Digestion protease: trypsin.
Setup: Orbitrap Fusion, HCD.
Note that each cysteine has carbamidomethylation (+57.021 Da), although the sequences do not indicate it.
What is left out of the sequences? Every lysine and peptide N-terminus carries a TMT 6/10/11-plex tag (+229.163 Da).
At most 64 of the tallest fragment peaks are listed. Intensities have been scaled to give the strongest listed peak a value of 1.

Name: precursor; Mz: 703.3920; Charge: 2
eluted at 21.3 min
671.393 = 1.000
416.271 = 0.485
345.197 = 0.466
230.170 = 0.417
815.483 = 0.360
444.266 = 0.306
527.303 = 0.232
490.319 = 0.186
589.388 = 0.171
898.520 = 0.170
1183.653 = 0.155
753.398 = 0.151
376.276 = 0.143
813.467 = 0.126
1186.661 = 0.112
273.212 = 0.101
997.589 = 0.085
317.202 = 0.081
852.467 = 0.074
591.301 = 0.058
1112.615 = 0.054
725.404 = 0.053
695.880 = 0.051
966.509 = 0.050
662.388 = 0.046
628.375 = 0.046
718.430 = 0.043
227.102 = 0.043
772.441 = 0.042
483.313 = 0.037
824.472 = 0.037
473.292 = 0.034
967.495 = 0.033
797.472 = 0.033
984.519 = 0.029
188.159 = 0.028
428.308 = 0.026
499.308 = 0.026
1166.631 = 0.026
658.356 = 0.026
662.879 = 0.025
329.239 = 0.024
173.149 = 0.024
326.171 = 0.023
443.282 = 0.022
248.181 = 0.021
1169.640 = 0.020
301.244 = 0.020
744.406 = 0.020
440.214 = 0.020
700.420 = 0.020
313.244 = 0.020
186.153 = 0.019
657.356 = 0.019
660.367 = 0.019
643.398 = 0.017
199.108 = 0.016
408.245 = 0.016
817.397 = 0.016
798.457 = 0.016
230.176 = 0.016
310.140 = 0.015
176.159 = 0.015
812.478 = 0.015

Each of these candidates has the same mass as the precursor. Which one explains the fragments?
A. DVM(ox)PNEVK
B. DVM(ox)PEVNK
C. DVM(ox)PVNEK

B fits best.

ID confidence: confident
Fragment annotation:
  230.170 cleaved tag
  317.202 a1
  326.171 internal PEV
  345.197 b1
  376.276 y1
  408.245 y5^2
  416.271 a2
  440.214 internal PEVN
  444.266 b2
  473.292 y2-NH3
  490.319 y2
  527.303 b3-CH4SO
  589.388 y3
  591.301 b3
  671.393 prec-CH4SO^2
  700.420 y4-H2O
  718.430 y4
  753.398 b5-CH4SO
  797.472 y5-H2O
  798.457 y5-NH3
  815.483 y5
  817.397 b5
  852.467 b6-CH4SO
  898.520 y6-CH4SO
  966.509 b7-CH4SO
  997.589 y7-CH4SO